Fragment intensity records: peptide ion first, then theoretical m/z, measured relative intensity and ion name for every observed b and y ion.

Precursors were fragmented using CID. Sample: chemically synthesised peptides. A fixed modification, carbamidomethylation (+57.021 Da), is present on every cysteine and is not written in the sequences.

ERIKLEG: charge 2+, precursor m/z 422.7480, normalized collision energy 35
(205.0819 12) = y(2)
(286.1510 17) = b(2)
(318.1660 12) = y(3)
(320.7107 24) = b(5)++
(358.2267 100) = y(6)++
(385.2320 62) = b(6)++
(399.2350 20) = b(3)
(446.2609 9) = y(4)
(527.3300 65) = b(4)
(559.3450 14) = y(5)
(640.4141 47) = b(5)

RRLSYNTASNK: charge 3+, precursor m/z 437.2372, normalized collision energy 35
(147.1128 3) = y(1)
(261.1557 2) = y(2)
(313.2095 5) = b(2)
(338.6981 2) = b(5)++
(348.1878 3) = y(3)
(395.7196 6) = b(6)++
(399.1931 1) = y(7)++
(419.2249 7) = y(4)
(446.2434 9) = b(7)++
(481.7620 20) = b(8)++
(520.2725 3) = y(5)
(525.2780 26) = b(9)++
(582.2994 100) = b(10)++
(634.3155 1) = y(6)

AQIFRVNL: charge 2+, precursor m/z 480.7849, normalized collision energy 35
(200.1030 59) = b(2)
(246.1448 7) = y(2)
(313.1870 24) = b(3)
(345.2133 4) = y(3)
(381.2371 5) = y(6)++
(415.2376 30) = b(7)++
(445.2664 5) = y(7)++
(460.2554 5) = b(4)
(501.3144 11) = y(4)
(616.3566 7) = b(5)
(648.3828 70) = y(5)
(715.4250 15) = b(6)
(761.4669 100) = y(6)
(829.4679 4) = b(7)

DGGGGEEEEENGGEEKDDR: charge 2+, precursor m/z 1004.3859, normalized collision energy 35
(290.1459 5) = y(2)
(405.1729 4) = y(3)
(533.2678 5) = y(4)
(602.2053 2) = b(7)
(662.3104 9) = y(5)
(731.2479 3) = b(8)
(768.3082 3) = y(13)++
(791.3530 2) = y(6)
(832.8295 2) = y(14)++
(848.3745 4) = y(7)
(860.2905 4) = b(9)
(861.3403 4) = y(15)++
(889.8510 7) = y(16)++
(905.3959 13) = y(8)
(918.3618 11) = y(17)++
(946.8725 100) = y(18)++
(989.3331 3) = b(10)
(1019.4388 14) = y(9)
(1103.3760 3) = b(11)
(1148.4814 12) = y(10)
(1160.3975 1) = b(12)
(1277.5240 12) = y(11)
(1346.4615 2) = b(14)
(1406.5667 6) = y(12)
(1475.5040 2) = b(15)
(1535.6093 4) = y(13)
(1603.5990 4) = b(16)
(1718.6260 14) = b(17)
(1833.6530 4) = b(18)

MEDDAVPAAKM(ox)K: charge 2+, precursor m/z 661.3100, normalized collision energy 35
(261.0904 33) = b(2)
(294.1482 28) = y(2)
(376.1173 50) = b(3)
(422.2432 22) = y(3)
(473.7549 33) = y(9)++
(491.1442 72) = b(4)
(493.2803 33) = y(4)
(531.2684 100) = y(10)++
(562.1813 67) = b(5)
(564.3174 17) = y(5)
(595.7897 28) = y(11)++
(760.4386 78) = y(7)
(829.3397 6) = b(8)
(831.4757 61) = y(8)
(900.3768 17) = b(9)
(946.5026 28) = y(9)
(1061.5295 44) = y(10)
(1175.5071 11) = b(11)
(1190.5721 6) = y(11)

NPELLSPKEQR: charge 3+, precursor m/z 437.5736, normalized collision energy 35
(212.1030 7) = b(2)
(303.1775 10) = y(2)
(329.1876 14) = y(5)++
(341.1456 3) = b(3)
(372.7036 100) = y(6)++
(429.2456 24) = y(7)++
(432.2201 34) = y(3)
(454.2296 3) = b(4)
(485.7876 41) = y(8)++
(504.7717 7) = b(9)++
(550.3090 62) = y(9)++
(567.3137 7) = b(5)
(598.8353 31) = y(10)++

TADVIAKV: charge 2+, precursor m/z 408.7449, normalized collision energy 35
(118.0863 8) = y(1)
(173.0921 35) = b(2)
(246.1812 10) = y(2)
(288.1190 18) = b(3)
(317.2183 22) = y(3)
(322.7025 3) = y(6)++
(350.2054 61) = b(7)++
(358.2211 1) = y(7)++
(387.1874 32) = b(4)
(430.3024 37) = y(4)
(500.2715 20) = b(5)
(529.3708 19) = y(5)
(571.3086 19) = b(6)
(644.3978 100) = y(6)
(699.4036 59) = b(7)
(715.4349 3) = y(7)

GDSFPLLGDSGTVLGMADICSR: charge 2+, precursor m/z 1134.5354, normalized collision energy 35
(422.1816 13) = y(3)
(535.2657 18) = y(4)
(611.7996 3) = y(11)++
(617.2930 3) = b(6)
(650.2927 17) = y(5)
(683.8263 2) = y(13)++
(721.3298 25) = y(6)
(730.3770 10) = b(7)
(741.3398 3) = y(14)++
(787.3985 3) = b(8)
(826.3925 4) = y(16)++
(852.3702 10) = y(7)
(882.9346 1) = y(17)++
(902.4254 8) = b(9)
(909.3917 70) = y(8)
(931.4609 100) = y(18)++
(989.4575 7) = b(10)
(1004.9952 10) = y(19)++
(1022.4758 57) = y(9)
(1046.4789 4) = b(11)
(1048.5112 7) = y(20)++
(1106.0247 5) = y(21)++
(1121.5442 11) = y(10)
(1147.5266 1) = b(12)
(1222.5918 7) = y(11)
(1246.5950 12) = b(13)
(1279.6133 19) = y(12)
(1359.6791 16) = b(14)
(1366.6454 25) = y(13)
(1416.7006 5) = b(15)
(1481.6722 11) = y(14)
(1538.6937 65) = y(15)
(1547.7410 9) = b(16)
(1618.7781 5) = b(17)
(1651.7778 14) = y(16)
(1733.8051 5) = b(18)
(1764.8619 2) = y(17)
(1846.8892 5) = b(19)
(1861.9147 8) = y(18)

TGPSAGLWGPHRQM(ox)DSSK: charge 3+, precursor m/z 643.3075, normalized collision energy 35
(321.1768 14) = y(3)
(414.1983 10) = b(5)
(551.2589 14) = y(9)++
(579.7697 38) = y(10)++
(583.2392 5) = y(5)
(672.8093 48) = y(11)++
(729.3513 19) = y(12)++
(757.8621 100) = y(13)++
(770.3832 10) = b(8)
(793.3806 81) = y(14)++
(804.3728 29) = b(15)++
(827.4046 10) = b(9)
(836.8967 62) = y(15)++
(885.4230 86) = y(16)++
(891.4048 5) = b(17)++
(913.9338 19) = y(17)++